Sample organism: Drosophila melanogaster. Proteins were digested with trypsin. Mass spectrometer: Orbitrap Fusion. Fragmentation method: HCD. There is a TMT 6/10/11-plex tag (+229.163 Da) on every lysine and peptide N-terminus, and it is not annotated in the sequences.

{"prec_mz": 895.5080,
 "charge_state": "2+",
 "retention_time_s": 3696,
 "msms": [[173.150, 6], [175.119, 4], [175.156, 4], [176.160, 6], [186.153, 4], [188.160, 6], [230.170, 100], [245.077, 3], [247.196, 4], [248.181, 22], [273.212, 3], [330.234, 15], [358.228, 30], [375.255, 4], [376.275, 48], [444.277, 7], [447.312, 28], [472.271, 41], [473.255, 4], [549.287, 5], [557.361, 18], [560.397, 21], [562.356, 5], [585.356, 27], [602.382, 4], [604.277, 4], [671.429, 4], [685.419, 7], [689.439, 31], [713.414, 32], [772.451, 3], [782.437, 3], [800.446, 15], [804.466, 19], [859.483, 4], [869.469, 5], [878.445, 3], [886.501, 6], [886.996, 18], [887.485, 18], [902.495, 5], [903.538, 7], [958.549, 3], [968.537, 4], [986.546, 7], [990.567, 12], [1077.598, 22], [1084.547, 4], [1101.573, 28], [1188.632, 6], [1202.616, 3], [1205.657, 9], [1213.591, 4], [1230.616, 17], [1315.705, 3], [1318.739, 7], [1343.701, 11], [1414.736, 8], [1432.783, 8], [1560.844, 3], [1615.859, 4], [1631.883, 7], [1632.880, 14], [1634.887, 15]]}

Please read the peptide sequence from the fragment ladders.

In neutral form, the 2+ precursor at m/z 895.5080 has a mass of 1789.001 Da.

y ladder, read from the C-terminal end, beginning with water plus a proton (19.018):
y1 376.275: +357.257 = K(+229.16)
y2 447.312: +71.037 = A
y3 560.397: +113.085 = L/I
y4 689.439: +129.042 = E
y5 804.466: +115.027 = D
y6 903.538: +99.072 = V
y7 990.567: +87.029 = S
y8 1077.598: +87.031 = S
y9 1205.657: +128.059 = Q
y10 1318.739: +113.082 = L/I
y11 1432.783: +114.044 = N
Last y ion to whole peptide (MH+): 357.23 = Q with the terminal +229.16

The b series goes from the N-terminus, and its starting value is a proton (1.007):
b1 358.228: +357.221 = Q with the terminal +229.16
b2 472.271: +114.043 = N
b3 585.356: +113.085 = L/I
b4 713.414: +128.058 = Q
b5 800.446: +87.032 = S
b6 887.485: +87.039 = S
b7 986.546: +99.061 = V
b8 1101.573: +115.027 = D
b9 1230.616: +129.043 = E
b10 1343.701: +113.085 = L/I
b11 1414.736: +71.035 = A
Delta mass, final b ion to full peptide (MH+ minus water): 357.26 = K(+229.16)

The matching peptide is QNLQSSVDELAK; 1788.999 Da is its calculated mass. The masses do not tell L from I, so that choice is not read from the ladders.

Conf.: 99%
Ion assignments:
tag ion: 230.170
y1: 376.275
b2: 472.271
b4: 713.414
y4: 689.439
b1: 358.228
b8: 1101.573
y2: 447.312
b3: 585.356
y8: 1077.598
y3: 560.397
y5: 804.466
a3: 557.361
precursor-17^2+: 886.996
b6: 887.485
b9: 1230.616
a1: 330.234
b5: 800.446
y7: 990.567
b10: 1343.701
y9: 1205.657
b11: 1414.736
y11: 1432.783
a4: 685.419
a2: 444.277
y6: 903.538
y10: 1318.739
b7: 986.546
precursor-18^2+: 886.501
y9-17: 1188.632
b6-18: 869.469
y4-18: 671.429
b7-18: 968.537
b8-17: 1084.547
a6: 859.483
b9-17: 1213.591
b5-18: 782.437
a5: 772.451
a7: 958.549
a9: 1202.616
a10: 1315.705
internal DE: 245.077